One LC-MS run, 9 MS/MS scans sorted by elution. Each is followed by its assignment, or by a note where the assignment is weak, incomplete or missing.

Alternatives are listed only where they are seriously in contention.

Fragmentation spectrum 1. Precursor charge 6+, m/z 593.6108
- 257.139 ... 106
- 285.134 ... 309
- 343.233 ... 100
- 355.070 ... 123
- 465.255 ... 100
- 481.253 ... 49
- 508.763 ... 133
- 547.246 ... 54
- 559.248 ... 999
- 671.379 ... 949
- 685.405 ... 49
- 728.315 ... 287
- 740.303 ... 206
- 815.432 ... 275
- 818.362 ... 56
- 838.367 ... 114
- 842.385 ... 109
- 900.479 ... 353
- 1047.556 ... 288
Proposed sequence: SERPEEPNKPSDAESLLPVDEHVEEGHDAEGR via the M+2 peak (prob. 0.55)
Peak annotations: 559.25 = y15+++, 728.32 = b6+, 740.30 = y13++, 838.37 = y15++, 818.36 = b15-H2O++, 547.25 = y5+

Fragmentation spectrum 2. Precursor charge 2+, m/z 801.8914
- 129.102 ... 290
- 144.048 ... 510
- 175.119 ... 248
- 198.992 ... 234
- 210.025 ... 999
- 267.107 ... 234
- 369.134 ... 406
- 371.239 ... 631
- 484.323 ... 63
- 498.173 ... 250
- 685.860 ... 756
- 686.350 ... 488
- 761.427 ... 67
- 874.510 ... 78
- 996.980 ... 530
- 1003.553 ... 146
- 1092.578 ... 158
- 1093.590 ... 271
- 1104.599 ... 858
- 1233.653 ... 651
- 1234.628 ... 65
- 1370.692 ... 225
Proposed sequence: AC(+57.02)HETELNYLPVR via the M+1 peak (prob. 0.99)
Modifications: carbamidomethylation on C2 | Bond coverage: 9 of 12
Peak annotations: 1104.60 = y9+, 685.86 = y11++, 1233.65 = y10+, 371.24 = y3+, 369.13 = b3+, 498.17 = b4+, 175.12 = y1+, 267.11 = HE internal, 1370.69 = y11+, 1003.55 = y8+, 874.51 = y7+, 761.43 = y6+, 484.32 = y4+

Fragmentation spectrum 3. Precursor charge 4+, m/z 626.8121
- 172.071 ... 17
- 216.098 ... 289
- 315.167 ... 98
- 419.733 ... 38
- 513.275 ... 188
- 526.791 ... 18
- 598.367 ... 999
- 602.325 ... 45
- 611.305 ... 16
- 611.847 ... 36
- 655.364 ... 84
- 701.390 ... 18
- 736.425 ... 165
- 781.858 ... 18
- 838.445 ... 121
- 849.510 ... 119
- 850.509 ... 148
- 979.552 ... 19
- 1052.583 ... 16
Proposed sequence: SQVFSTADDNQSAVTIHVLQGER via the M+2 peak (prob. 0.90)
Modifications: none | Bond coverage: 8 of 22
Peak annotations: 216.10 = b2+, 838.45 = y7+, 315.17 = b3+, 655.36 = y12++, 602.33 = y5+, 419.73 = y7++, 611.85 = y11++, 526.79 = y9++, 701.39 = y6+, 1052.58 = y9+

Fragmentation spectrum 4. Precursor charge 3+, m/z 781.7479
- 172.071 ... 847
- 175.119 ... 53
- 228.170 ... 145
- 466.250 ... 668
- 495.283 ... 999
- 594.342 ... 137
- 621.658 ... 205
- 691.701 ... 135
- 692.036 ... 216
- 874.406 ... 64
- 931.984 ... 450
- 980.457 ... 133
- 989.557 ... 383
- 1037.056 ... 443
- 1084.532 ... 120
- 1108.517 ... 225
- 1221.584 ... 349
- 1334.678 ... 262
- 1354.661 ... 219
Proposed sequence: GNVPLPFHLTYDPAQVKPGHR (prob. 0.90)
Modifications: none | Bond coverage: 7 of 20
Peak annotations: 495.28 = y9++, 172.07 = b2+, 466.25 = y4+, 931.98 = y16++, 1037.06 = y18++, 989.56 = y9+, 1354.66 = b12+, 692.04 = y18+++ isotope, 228.17 = VK internal, 594.34 = y5+, 691.70 = y18+++, 175.12 = y1+

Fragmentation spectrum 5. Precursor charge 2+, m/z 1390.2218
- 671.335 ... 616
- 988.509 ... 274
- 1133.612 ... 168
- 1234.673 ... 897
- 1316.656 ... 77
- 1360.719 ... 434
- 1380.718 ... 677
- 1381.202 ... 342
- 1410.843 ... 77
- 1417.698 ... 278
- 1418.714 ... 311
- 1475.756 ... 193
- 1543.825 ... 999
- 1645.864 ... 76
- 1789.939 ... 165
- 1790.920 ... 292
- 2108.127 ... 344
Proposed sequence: AQVEKDGFIWKDGAVAGGGGATAMTVLK via the M+2 peak (prob. 0.60)
Peak annotations: 1380.72 = precursor-NH3++, 671.34 = b6+, 1360.72 = y16+, 1418.71 = b12+ isotope, 1417.70 = b12+, 988.51 = b9+, 1475.76 = y17+, 1133.61 = y13+, 1789.94 = y19+

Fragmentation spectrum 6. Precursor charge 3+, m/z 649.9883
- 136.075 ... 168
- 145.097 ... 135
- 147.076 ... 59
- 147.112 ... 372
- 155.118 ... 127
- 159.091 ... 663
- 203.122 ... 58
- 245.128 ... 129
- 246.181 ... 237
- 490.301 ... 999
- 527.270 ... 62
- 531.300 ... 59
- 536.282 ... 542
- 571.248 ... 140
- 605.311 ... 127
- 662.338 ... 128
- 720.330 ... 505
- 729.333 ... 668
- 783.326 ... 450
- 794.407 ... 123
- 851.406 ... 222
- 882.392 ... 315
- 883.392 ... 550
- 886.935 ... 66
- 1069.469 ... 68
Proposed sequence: SSANWLREHFNDPFVK via the M+1 peak (prob. 0.85)
Modifications: none | Bond coverage: 5 of 15
Peak annotations: 490.30 = y4+, 729.33 = b12++, 159.09 = imm W, 720.33 = b12-H2O++, 147.11 = y1+, 246.18 = y2+, 851.41 = b14++, 245.13 = PF internal, 794.41 = y12++, 886.94 = y14++, 147.08 = a2+

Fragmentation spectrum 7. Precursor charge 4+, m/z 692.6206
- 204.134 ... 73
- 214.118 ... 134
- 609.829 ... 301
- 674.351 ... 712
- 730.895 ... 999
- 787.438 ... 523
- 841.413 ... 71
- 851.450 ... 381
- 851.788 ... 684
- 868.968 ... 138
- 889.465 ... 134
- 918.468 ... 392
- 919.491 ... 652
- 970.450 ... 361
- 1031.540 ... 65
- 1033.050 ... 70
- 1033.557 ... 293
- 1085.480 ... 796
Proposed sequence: VNSQSGKGGITYLLEQEYGISLPRR via the M+2 peak (prob. 0.90)
Modifications: none | Bond coverage: 9 of 24
Peak annotations: 730.90 = y12++, 674.35 = y11++, 851.79 = y23+++ isotope, 919.49 = y15++, 787.44 = y13++, 851.45 = y23+++, 609.83 = y10++, 1033.56 = y18++ isotope, 868.97 = y14++, 214.12 = b2+, 889.47 = y24+++, 1033.05 = y18++

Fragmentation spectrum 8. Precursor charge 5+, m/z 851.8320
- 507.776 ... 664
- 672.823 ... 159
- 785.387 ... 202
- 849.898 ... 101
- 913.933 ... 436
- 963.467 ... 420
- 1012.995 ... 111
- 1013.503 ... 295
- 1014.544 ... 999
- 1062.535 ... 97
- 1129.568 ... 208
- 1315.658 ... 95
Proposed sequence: RPGLFYWHTDAPQEQVVVSDGKNVTLWDPDLEQATIK via the M+2 peak (prob. 0.85); else RPGLFYWHTDAPQEQVVVSDGKN(+0.98)VTLWDPDLEQATIK via the M+1 peak (prob. 0.05)
Modifications: none | Bond coverage: 10 of 36
Peak annotations for the first candidate: 1014.54 = y9+, 507.78 = y9++, 913.93 = b15++, 963.47 = b16++, 1013.50 = y18-NH3++, 1129.57 = y10+, 785.39 = b13++, 672.82 = b11++, 1013.00 = b17++, 849.90 = b14++, 1062.54 = b18++, 1315.66 = y11+

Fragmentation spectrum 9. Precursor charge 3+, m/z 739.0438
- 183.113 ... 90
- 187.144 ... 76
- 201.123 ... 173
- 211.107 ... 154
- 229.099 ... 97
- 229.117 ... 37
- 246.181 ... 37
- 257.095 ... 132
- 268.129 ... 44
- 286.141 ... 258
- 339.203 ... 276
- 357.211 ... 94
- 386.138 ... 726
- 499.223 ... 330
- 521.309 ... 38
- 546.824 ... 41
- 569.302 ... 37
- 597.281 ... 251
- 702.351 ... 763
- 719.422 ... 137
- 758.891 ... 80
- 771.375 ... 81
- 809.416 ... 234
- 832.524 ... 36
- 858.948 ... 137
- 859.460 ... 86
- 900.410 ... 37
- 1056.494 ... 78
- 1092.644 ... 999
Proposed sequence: C(+39.99)LELVTLPIHSEC(+57.02)TYAVVK (prob. 0.75)
Peak annotations: 702.35 = y12++, 386.14 = b3+, 499.22 = b4+, 597.28 = y10++, 809.42 = y14++, 201.12 = VT internal, 858.95 = y15++, 257.10 = b2+, 229.10 = a2+, 183.11 = VT-H2O internal, 758.89 = y13++, 1056.49 = y9+, 246.18 = y2+, 900.41 = b15++

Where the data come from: Sample source (organism): Pseudomonas putida KT2440. Conditions of this sample: strain: PaW85 (KT2440 isogenic); material: whole cells; genotype: truA deletion; medium: M9 glucose + casamino acids; time: mid-log phase. Cleaved with trypsin. Instrument | LTQ Orbitrap XL.